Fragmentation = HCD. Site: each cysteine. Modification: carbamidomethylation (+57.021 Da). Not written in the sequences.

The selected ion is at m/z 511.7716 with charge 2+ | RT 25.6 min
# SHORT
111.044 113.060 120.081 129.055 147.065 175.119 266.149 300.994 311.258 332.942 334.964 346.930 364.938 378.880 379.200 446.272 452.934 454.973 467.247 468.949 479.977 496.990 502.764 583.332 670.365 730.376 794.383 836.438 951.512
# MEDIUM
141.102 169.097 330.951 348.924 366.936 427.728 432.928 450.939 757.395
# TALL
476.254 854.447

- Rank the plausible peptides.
  APPSSHSLAR [high]

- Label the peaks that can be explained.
  175.119 -> y1 | 446.272 -> y4 | 583.332 -> y5 | 670.365 -> y6 | 757.395 -> y7 | 379.200 -> y7++ | 854.447 -> y8 | 427.728 -> y8++ | 476.254 -> y9++ | 169.097 -> b2 | 266.149 -> b3 | 836.438 -> y8-H2O | 467.247 -> y9-H2O++ | 141.102 -> a2 | 502.764 -> p-H2O++